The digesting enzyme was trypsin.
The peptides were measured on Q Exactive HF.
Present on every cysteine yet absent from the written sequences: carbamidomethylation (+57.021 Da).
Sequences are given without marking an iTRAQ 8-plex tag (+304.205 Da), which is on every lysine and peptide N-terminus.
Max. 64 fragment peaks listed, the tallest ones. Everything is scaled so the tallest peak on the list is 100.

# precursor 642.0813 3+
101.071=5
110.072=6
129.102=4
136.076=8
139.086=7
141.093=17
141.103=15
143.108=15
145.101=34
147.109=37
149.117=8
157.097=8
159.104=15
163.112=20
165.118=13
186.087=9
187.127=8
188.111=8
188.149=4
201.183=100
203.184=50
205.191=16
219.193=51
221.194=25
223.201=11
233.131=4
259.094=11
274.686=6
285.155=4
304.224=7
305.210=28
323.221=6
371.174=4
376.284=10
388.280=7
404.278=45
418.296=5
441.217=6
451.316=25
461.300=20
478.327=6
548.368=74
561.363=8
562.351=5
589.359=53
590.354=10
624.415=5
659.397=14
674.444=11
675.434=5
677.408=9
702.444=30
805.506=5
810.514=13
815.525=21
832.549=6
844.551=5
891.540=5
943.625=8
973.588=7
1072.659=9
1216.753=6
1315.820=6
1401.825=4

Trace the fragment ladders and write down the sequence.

Precursor neutral mass is 1923.222 Da (m/z 642.0813, charge state 3+).

From the C-terminus, the y series, with water plus one proton (19.018) as its origin:
y1 451.316: +432.298 = K(+304.21)
y2 548.368: +97.052 = P
y3 677.408: +129.040 = E
The last y ion falls 1246.82 short of MH+, which corresponds to a gap, left open

For the b series, read from the N-terminus and start from a proton (1.007):
b1 404.278: +403.271 = V with the terminal +304.21
b2 461.300: +57.022 = G
b3 589.359: +128.059 = Q
b4 702.444: +113.085 = L/I
b5 815.525: +113.081 = L/I

Across the two ladders, b 815.525 to the complement of y 677.408: 432.30 = K(+304.21)

The spectrum matches VGQILKEPK, whose calculated mass is 1923.229 Da. These steps cannot tell L from I.

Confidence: 0.99
Fragment annotation: 451.316 y1; 548.368 y2; 274.686 y2++; 677.408 y3; 404.278 b1; 461.300 b2; 589.359 b3; 702.444 b4; 815.525 b5; 624.415 b6++; 659.397 y3-H2O; 376.284 a1; 561.363 a3; 674.444 a4; 675.434 internal-LKE; 101.071 imm Q; 305.210 cleaved tag